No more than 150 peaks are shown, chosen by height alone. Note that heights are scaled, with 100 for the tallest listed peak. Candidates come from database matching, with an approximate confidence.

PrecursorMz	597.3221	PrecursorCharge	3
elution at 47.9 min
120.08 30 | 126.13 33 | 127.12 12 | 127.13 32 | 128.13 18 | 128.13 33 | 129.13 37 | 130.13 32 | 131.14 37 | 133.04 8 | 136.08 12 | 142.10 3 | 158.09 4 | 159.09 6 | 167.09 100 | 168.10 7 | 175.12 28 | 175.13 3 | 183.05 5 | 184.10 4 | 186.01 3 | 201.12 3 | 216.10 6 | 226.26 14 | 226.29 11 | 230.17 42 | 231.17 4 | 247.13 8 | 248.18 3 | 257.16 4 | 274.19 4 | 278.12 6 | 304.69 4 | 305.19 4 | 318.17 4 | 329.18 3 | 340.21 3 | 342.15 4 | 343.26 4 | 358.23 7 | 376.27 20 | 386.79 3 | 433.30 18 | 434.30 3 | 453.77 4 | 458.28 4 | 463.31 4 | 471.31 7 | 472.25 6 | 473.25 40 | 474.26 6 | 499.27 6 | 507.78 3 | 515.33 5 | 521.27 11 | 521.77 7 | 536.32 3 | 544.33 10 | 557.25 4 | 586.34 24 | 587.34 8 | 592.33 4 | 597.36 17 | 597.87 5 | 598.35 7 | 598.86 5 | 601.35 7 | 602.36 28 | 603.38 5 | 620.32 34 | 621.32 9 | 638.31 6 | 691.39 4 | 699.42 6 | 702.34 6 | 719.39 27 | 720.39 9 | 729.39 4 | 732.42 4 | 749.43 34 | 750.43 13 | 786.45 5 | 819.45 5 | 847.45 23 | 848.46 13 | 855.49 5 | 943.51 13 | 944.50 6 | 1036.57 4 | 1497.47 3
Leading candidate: [TMT6plex]-QDFVQH[Carbamidomethyl]FSQIVR
Match confidence: 90%
Modifications: a TMT 6/10/11-plex tag on the N-terminus and carbamidomethylation on H6
Chemical formula: C78[13C]4H125N22[15N]O22
Monoisotopic mass: 1788.9474 Da
Precursor error: -1.6 ppm
Explained intensity: 61%
Backbone bonds with an ion: 11 of 11
Protein: Farnesyl pyrophosphate synthase (FDPS, P14324)
Measured neutral mass: 1788.944 Da
Order taken from the database: none
Ions assigned: tag ion = 230.17, b2 = 473.25, tag reporter = 129.13, tag reporter = 131.14, y6 = 749.43, b3 = 620.32, tag reporter = 126.13, tag reporter = 128.13, tag reporter = 127.13, tag reporter = 130.13, imm(F) = 120.08, y1 = 175.12, y5 = 602.36, b4 = 719.39, b5 = 847.45, tag reporter = 128.13, y6+i = 750.43, b5+i = 848.46, y7 = 943.51, tag reporter = 127.12, b6²⁺ = 521.27, b4+i = 720.39, b1 = 358.23, b6²⁺+i = 521.77, b9²⁺ = 702.34, int SQ = 216.10, y7²⁺ = 472.25, b2+i = 474.26, b8²⁺ = 638.31, y4 = 515.33, a5 = 819.45, a3 = 592.33, int H[Carbamidomethyl]F = 342.15, tag ion+i = 231.17, y2 = 274.19, y2-NH3 = 257.16, y1-NH3 = 158.09, int QH[Carbamidomethyl]FS = 557.25, int SQI = 329.18

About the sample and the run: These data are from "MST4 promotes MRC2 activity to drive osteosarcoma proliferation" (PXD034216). Organism of origin: Homo sapiens. The sample: strain: SaOS-2; material: osteosarcoma cells; tmt mix: MST4 overexpression and empty vector control, three replicates each. The proteins had been digested by trypsin. How were the spectra acquired? On Orbitrap Fusion, using HCD.